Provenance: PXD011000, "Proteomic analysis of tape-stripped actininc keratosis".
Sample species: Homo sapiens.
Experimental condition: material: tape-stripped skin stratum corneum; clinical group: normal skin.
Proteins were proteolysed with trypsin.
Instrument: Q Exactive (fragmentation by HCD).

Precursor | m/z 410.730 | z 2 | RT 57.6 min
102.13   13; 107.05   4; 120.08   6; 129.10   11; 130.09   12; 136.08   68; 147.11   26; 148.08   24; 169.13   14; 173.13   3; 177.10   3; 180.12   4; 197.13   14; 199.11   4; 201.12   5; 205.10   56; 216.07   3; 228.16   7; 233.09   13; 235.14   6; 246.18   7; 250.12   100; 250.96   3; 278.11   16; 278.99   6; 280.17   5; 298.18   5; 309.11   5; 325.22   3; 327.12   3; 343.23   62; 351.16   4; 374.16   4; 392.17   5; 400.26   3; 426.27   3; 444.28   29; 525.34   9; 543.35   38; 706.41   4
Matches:
1. [+57.0215]-GYVTPVK: good
Mods: carbamidomethylation on the N-terminus | Theoretical neutral mass: 819.4491 Da | Intensity explained: 72% | Cleavages seen: 6 of 6 | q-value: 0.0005 | Residues whose order the peaks leave open: none
Marked peaks:
102.13   13 [?]; 107.05   4 [?]; 120.08   6 [?]; 129.10   11 [y1-18]; 130.09   12 [y1-17]; 136.08   68 [imm(Y)]; 147.11   26 [y1]; 148.08   24 [?]; 169.13   14 [int. PV-28]; 173.13   3 [int. VT-28]; 177.10   3 [?]; 180.12   4 [?]; 197.13   14 [int. PV]; 199.11   4 [int. TP]; 201.12   5 [int. VT]; 205.10   56 [?]; 216.07   3 [?]; 228.16   7 [?]; 233.09   13 [?]; 235.14   6 [?]; 246.18   7 [y2]; 250.12   100 [a2]; 250.96   3 [?]; 278.11   16 [b2]; 278.99   6 [?]; 280.17   5 [int. VTP-18]; 298.18   5 [int. VTP]; 309.11   5 [?]; 325.22   3 [y3-18]; 327.12   3 [?]; 343.23   62 [y3]; 351.16   4 [?]; 374.16   4 [?]; 392.17   5 [?]; 400.26   3 [?]; 426.27   3 [y4-18]; 444.28   29 [y4]; 525.34   9 [y5-18]; 543.35   38 [y5]; 706.41   4 [y6]